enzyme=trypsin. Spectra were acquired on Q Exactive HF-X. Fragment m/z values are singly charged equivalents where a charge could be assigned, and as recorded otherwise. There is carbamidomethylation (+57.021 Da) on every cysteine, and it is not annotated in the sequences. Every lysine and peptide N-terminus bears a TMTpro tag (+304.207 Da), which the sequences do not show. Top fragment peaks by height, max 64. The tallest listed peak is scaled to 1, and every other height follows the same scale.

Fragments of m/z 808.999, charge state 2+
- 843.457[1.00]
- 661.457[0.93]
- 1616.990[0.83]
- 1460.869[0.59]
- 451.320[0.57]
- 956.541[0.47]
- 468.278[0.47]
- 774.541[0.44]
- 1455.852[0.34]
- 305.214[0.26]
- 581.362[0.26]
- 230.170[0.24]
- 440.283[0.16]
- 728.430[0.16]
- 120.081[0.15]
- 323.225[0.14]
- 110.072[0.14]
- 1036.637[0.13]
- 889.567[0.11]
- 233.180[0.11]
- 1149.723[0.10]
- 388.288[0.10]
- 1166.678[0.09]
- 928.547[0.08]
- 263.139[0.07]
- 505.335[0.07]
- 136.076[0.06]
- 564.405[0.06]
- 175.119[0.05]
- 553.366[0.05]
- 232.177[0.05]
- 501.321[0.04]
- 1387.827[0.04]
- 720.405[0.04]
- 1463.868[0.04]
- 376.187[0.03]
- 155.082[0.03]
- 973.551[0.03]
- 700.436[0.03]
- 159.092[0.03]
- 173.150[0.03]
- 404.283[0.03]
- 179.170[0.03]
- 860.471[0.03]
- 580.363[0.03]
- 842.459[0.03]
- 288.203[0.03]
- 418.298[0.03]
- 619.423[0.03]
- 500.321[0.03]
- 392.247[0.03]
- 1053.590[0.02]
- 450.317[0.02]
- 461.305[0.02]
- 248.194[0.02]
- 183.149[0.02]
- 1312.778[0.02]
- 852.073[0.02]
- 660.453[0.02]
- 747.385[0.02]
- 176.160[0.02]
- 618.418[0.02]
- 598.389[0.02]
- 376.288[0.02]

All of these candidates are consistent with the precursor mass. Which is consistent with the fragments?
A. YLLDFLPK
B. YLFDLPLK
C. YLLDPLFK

YLFDLPLK, labeled B.

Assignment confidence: confident, 99%
Fragment assignments:
120.081  imm F
136.076  imm Y
305.214  cleaved tag
376.187  internal LFD
440.283  a1
451.320  y1
468.278  b1
553.366  a2
564.405  y2
581.362  b2
661.457  y3
700.436  a3
728.430  b3
774.541  y4
843.457  b4
889.567  y5
928.547  a5
956.541  b5
1036.637  y6
1053.590  b6
1149.723  y7
1166.678  b7
1616.990  precursor